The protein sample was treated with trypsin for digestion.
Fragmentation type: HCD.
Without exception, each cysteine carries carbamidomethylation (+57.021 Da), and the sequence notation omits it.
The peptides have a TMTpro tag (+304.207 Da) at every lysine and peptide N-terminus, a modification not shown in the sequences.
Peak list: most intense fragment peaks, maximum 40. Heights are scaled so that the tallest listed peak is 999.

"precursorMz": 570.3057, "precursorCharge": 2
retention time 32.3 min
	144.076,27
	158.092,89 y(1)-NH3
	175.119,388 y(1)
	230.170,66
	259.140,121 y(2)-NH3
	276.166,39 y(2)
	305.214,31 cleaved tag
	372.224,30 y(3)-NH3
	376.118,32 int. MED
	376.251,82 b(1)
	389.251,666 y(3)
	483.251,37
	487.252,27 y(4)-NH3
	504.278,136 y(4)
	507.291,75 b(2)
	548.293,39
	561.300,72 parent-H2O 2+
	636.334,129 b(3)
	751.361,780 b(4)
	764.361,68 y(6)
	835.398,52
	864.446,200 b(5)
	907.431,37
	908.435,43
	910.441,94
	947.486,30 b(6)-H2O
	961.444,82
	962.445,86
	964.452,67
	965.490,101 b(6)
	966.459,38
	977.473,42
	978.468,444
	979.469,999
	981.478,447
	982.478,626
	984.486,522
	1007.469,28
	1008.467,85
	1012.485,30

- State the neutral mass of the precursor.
  1138.597 Da = 2 × (m/z − 1.00728).

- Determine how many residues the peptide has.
  7 amino acid residues.

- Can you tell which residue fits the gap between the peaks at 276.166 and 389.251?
  The gap comes to 113.085. The residue that fits is leucine or isoleucine (L/I), residue mass 113.084.

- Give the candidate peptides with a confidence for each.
  AMEDLTR, 99%